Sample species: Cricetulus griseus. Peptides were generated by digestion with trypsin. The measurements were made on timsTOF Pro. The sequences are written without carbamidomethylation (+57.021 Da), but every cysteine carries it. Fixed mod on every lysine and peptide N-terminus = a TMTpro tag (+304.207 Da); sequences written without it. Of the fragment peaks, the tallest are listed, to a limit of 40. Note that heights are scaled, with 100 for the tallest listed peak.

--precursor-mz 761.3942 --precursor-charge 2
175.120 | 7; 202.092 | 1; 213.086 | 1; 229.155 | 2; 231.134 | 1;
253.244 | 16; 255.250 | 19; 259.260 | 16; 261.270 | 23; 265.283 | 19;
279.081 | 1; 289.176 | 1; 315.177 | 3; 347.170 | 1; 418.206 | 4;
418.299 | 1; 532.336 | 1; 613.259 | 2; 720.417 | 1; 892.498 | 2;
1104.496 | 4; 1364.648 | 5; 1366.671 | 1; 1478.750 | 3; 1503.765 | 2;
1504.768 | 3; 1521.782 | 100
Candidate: INSTATPDQDR [probable, 90%]
Chemical formula: C56[13C]7H105N17[15N]2O24
Calculated mass: 1520.7755 Da
Error: -1.1 ppm
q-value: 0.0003
Precursor neutral mass: 1520.774 Da
Residues whose order the peaks leave open: S3-T4, A5-T6, P7-D8, Q9-D10
Peak identities:
175.12	y1
418.21	y3
418.30	b1
532.34	b2
613.26	y5-NH3
720.42	b4
892.50	b6
1104.50	y10
1521.78	parent